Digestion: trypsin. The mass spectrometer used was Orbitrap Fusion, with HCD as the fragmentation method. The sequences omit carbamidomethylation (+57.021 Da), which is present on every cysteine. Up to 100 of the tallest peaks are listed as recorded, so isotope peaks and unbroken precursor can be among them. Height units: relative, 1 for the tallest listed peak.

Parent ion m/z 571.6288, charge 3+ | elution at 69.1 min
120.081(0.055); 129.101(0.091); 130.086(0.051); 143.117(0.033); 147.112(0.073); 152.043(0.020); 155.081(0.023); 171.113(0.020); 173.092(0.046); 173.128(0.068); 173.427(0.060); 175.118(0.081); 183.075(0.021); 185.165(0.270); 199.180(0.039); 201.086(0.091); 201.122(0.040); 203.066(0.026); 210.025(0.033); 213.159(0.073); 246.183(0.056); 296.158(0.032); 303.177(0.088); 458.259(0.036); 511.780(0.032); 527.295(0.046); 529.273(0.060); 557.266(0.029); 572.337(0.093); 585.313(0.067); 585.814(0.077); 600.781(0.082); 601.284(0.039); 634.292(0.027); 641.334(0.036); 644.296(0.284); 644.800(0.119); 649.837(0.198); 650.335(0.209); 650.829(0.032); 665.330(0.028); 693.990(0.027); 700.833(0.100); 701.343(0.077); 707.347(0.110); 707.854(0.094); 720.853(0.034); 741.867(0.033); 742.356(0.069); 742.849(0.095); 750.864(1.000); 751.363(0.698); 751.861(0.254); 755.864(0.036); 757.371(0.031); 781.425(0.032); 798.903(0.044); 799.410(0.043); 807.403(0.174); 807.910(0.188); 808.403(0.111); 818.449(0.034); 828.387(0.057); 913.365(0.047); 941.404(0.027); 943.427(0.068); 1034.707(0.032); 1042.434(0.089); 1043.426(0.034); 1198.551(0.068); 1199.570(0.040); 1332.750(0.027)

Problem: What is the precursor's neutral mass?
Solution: It comes to 1711.865 Da, via (m/z − 1.00728) × 3.

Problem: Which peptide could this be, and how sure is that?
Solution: VLSDEFSHLRPEQR
Probability: 0.99

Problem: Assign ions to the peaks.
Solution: [(120.08, "F immonium"), (173.13, "internal-LS-CO"), (175.12, "y1"), (185.17, "a2"), (201.12, "internal-LS"), (203.07, "internal-SD"), (213.16, "b2"), (303.18, "y2"), (511.78, "y8^2+"), (529.27, "y4"), (585.31, "y9^2+"), (585.81, "y9^2+ 13C"), (641.33, "b11^2+"), (649.84, "y10^2+"), (650.34, "y10^2+ 13C"), (707.35, "y11^2+"), (707.85, "y11^2+ 13C"), (741.87, "y12-H2O^2+"), (742.36, "y12-NH3^2+"), (750.86, "y12^2+"), (751.36, "y12^2+ 13C"), (751.86, "y12^2+ 13C2"), (781.43, "y6-NH3"), (798.90, "y13-NH3^2+"), (799.41, "y13-NH3^2+ 13C"), (807.40, "y13^2+"), (807.91, "y13^2+ 13C")]

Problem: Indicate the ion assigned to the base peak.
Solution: m/z 750.864: y12^2+, the last 12 residues (SDEFSHLRPEQR), charge 2+.